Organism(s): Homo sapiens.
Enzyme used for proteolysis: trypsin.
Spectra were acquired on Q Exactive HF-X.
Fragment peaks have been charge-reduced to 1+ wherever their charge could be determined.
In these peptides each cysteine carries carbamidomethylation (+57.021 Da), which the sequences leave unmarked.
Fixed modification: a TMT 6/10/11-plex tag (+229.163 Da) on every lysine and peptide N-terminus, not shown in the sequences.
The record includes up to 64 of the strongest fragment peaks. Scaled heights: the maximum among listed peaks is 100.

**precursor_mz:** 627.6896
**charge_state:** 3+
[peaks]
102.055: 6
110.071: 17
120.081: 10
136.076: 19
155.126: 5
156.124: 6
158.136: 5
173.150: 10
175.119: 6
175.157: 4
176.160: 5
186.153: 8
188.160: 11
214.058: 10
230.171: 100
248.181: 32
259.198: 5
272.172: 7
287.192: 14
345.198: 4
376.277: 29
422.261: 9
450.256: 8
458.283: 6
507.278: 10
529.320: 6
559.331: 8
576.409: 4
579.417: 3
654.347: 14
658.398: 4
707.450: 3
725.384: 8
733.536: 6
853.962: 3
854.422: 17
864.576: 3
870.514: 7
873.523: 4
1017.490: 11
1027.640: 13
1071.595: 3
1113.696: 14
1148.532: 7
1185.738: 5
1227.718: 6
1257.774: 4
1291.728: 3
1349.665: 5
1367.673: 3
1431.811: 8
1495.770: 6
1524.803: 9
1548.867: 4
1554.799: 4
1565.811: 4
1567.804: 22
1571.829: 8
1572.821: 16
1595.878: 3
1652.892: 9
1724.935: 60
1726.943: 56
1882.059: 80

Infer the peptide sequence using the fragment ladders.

In neutral form, the 3+ precursor at m/z 627.6896 has a mass of 1880.047 Da.

The y series goes from the C-terminus, and its starting value is water plus a proton (19.018):
y1 376.277: +357.259 = K(+229.16)
y2 733.536: +357.259 = K(+229.16)
y3 864.576: +131.040 = M
y4 1027.640: +163.064 = Y
y6 1227.718: +200.078 = possibly A + E
y8 1431.811: +204.093 = possibly F + G
Delta (MH+ - last y): 449.24 = possibly G + Y, after taking off the terminal +229.16

The b-ion series, read from the N-terminus, with a start of 1.007 (one proton):
b1 287.192: +286.185 = G with the terminal +229.16
b2 450.256: +163.064 = Y
b3 507.278: +57.022 = G
b4 654.347: +147.069 = F
b5 725.384: +71.037 = A
b6 854.422: +129.038 = E
b7 1017.490: +163.068 = Y
b8 1148.532: +131.042 = M
What remains between the final b ion and the whole peptide (MH+, less water)? 714.51 = tentatively K(+229.16) + K(+229.16)

The sequence assigned to this spectrum is GYGFAEYMKK, and its computed mass is 1880.047 Da.

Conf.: 0.99
Peak annotations: 102.055 immonium E, 120.081 immonium F, 136.076 immonium Y, 230.171 cleaved tag, 259.198 a1, 287.192 b1, 376.277 y1, 422.261 a2, 450.256 b2, 507.278 b3, 654.347 b4, 725.384 b5, 733.536 y2, 854.422 b6, 864.576 y3, 1017.490 b7, 1027.640 y4, 1148.532 b8, 1227.718 y6, 1431.811 y8